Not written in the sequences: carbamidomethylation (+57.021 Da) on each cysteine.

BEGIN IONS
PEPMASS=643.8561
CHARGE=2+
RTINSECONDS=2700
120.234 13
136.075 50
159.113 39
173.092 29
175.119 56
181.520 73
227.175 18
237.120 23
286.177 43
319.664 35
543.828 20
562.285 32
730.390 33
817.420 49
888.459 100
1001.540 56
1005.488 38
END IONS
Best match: TAILASANPVSSR
Confidence: 0.99
Chemical formula: C54H95N17O19 | Calculated mass: 1285.6990 Da | Explained intensity: 54% | Bond coverage: 6 of 12 | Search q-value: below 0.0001 | Order not fixed by the main ion series: T1-A2, A7-S12
What each peak is:
y1: 175.12
y7: 730.39
y8: 817.42
y9: 888.46
y10: 1001.54
b2: 173.09
b3: 286.18
internal IL: 227.18

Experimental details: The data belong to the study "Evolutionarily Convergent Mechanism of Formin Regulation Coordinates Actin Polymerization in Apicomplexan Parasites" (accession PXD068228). Sample from Toxoplasma gondii ME49. Conditions of this sample: strain: ME49; extract: in-gel tryptic digest. The protease used was trypsin. The instrument used was Orbitrap Eclipse.